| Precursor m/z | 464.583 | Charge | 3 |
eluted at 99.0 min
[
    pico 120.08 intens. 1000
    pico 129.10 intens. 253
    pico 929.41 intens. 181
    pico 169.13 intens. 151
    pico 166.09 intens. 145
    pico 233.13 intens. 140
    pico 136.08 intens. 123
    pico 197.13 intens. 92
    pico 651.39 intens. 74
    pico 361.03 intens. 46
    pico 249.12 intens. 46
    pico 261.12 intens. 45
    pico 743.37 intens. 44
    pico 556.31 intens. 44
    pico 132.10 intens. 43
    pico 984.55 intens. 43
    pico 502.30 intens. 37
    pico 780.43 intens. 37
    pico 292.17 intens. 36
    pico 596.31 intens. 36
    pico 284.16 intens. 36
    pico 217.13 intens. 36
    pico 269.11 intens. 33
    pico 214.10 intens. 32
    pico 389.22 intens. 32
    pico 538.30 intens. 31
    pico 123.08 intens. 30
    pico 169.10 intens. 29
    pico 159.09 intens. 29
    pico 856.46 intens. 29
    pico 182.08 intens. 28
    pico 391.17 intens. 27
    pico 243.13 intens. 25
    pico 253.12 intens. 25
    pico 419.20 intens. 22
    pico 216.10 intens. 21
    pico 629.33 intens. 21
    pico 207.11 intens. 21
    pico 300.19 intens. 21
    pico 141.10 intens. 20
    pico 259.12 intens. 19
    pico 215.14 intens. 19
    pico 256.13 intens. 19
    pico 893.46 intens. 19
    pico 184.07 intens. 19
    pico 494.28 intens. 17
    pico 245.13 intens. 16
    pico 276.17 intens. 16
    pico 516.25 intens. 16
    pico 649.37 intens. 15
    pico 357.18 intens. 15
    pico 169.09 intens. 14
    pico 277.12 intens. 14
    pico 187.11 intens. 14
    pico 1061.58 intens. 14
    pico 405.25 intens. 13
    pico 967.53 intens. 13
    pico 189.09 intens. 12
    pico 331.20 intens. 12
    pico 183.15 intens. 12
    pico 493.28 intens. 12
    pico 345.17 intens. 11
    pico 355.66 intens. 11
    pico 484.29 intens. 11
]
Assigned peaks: 166.09: y1; 253.12: y2; 596.31: y5; 743.37: y6; 856.46: y7; 984.55: y8; 245.13: b2; 649.37: b5; 967.53: y8-NH3; 217.13: a2; 189.09: int(TS); 216.10: int(NT); 233.13: int(PY-CO); 261.12: int(PY); 276.17: int(FK); 292.17: int(YK); 389.22: int(PYK); 405.25: int(YKI); 502.30: int(PYKI); 120.08: immonium F; 136.08: immonium Y
Possible identities:
#1 FPYKIFKNTSF, 0.99
Modifications: none; Molecular formula: C70H98N14O16; Calculated mass: 1390.7285 Da; Explained intensity: 53%; Protein: Ribosome biogenesis protein BMS1 homolog (BMS1, Q14692); Position in protein: 1032-1042; Protein's organism: Homo sapiens; Residues whose order the peaks leave open: F1-P2, K7-T9

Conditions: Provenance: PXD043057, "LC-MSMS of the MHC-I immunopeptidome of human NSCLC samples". The sample material stems from Homo sapiens. No protease was used to prepare these peptides. Source instrument: orbitrap.